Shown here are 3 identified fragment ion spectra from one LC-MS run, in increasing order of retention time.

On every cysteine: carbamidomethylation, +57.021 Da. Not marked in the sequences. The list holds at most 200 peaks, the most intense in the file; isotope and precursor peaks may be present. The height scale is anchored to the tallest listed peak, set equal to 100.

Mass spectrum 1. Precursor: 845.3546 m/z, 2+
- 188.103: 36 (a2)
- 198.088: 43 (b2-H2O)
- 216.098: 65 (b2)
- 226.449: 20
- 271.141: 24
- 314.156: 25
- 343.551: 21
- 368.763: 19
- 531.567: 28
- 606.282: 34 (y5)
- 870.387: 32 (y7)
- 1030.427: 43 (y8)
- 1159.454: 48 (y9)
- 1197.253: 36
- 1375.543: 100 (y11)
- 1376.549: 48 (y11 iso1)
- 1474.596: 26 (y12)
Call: NTVSEECTYSTNER, 0.90
Theoretical neutral mass: 1688.6948 Da | Mass error: -0.1 ppm | Intensity explained: 73% | Backbone bonds with an ion: 6 of 13 | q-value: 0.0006 | Precursor neutral mass: 1688.695 Da | Stretches of unproven order: N1-T2, S4-E5, T8-Y9, S10-R14

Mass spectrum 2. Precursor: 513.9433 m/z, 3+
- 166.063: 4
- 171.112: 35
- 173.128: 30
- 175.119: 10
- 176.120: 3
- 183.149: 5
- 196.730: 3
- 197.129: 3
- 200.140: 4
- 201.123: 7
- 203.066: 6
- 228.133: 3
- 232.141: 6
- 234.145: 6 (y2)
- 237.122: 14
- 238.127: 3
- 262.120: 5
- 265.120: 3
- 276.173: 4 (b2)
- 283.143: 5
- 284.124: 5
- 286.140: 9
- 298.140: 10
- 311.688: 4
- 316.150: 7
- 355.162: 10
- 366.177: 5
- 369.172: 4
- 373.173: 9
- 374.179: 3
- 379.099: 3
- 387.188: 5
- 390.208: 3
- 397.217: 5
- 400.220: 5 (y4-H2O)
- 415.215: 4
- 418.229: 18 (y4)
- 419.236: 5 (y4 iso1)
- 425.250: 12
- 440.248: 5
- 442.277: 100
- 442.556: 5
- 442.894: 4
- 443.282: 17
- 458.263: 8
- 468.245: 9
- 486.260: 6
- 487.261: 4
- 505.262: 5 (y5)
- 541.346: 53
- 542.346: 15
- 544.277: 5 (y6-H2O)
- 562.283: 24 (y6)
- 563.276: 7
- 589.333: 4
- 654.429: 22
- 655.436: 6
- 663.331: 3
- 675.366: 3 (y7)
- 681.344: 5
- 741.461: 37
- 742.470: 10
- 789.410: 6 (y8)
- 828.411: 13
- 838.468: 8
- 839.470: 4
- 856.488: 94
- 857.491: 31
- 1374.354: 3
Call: FKNFLTNIGSPSSK, 0.90
Theoretical neutral mass: 1538.8093 Da | Mass error: -0.8 ppm | Intensity explained: 10% | Backbone bonds with an ion: 7 of 13 | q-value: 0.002 | Precursor neutral mass: 1538.808 Da | Stretches of unproven order: F1-K2, N3-T6, P11-S12, S13-K14
Probable second peptide in the scan: AVDSLVPIGR (2+), giving b2 171.112, y1 175.119, y2 232.141, b3 286.140, b4 373.173, y4 442.277, y5 541.346, y6 654.429, y7 741.461, y8 856.488

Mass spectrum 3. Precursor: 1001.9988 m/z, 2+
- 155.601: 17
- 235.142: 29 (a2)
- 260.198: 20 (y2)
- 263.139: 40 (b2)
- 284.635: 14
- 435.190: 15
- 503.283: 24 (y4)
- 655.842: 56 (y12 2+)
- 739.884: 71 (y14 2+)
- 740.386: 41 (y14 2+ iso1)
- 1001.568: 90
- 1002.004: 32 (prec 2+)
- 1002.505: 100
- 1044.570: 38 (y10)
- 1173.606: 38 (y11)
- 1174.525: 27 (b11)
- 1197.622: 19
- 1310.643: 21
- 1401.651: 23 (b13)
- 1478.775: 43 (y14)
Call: VYFDPAHESGAINVNEIK, 0.99
Theoretical neutral mass: 2001.9796 Da | Mass error: +1.7 ppm | Intensity explained: 64% | Backbone bonds with an ion: 9 of 17 | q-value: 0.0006 | Precursor neutral mass: 2001.983 Da | Stretches of unproven order: V1-Y2, F3-D4, P5-A6, S9-A11, I12-N13, N15-E16, I17-K18

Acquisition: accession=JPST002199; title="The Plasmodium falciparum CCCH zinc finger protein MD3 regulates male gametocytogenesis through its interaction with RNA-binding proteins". Sample conditions: organism: Plasmodium falciparum. The digestion used trypsin. Frag. method: HCD.